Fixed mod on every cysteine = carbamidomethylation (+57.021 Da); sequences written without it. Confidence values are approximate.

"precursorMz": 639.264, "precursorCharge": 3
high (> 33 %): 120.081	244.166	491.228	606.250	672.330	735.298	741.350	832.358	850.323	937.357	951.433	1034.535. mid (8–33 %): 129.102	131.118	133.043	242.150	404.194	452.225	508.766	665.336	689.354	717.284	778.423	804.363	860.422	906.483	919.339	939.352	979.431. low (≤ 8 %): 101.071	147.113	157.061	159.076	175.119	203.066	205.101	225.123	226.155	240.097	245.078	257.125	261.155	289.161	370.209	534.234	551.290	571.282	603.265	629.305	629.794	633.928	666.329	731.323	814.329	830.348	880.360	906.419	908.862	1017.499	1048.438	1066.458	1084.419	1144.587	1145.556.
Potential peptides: {"TGLREDCFSDEDSCPK": 0.99}
Calculated mass: 1914.7724 Da; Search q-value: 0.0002; Order taken from the database: T1-G2, L3-D6
Labelled peaks:
147.113: y1
244.166: y2
404.194: y3
491.228: y4
606.250: y5
735.298: y6
850.323: y7
937.357: y8
1084.419: y9
159.076: b2
672.330: b6
832.358: b7
979.431: b8
1066.458: b9
129.102: y1-18
226.155: y2-18
717.284: y6-18
919.339: y8-18
1048.438: b9-18
804.363: a7
951.433: a8
203.066: int SD
245.078: int ED
120.081: imm. F
133.043: imm. C(cam)
Probable co-eluting peptide: LQQQLNVYNR (2+), giving y1 175.119, b2 242.150, y2 289.161, b3 370.209, y3 452.225, y4 551.290, y5 665.336, y6 778.423, y7 906.483, y8 1034.535

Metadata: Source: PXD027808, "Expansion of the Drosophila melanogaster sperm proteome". Source organism: Drosophila melanogaster. Sample details: strain: w1118; material: sperm from seminal vesicles; time: 7 days old; medium: cornmeal medium. Cleavage enzyme: trypsin. MS instrument: Q Exactive.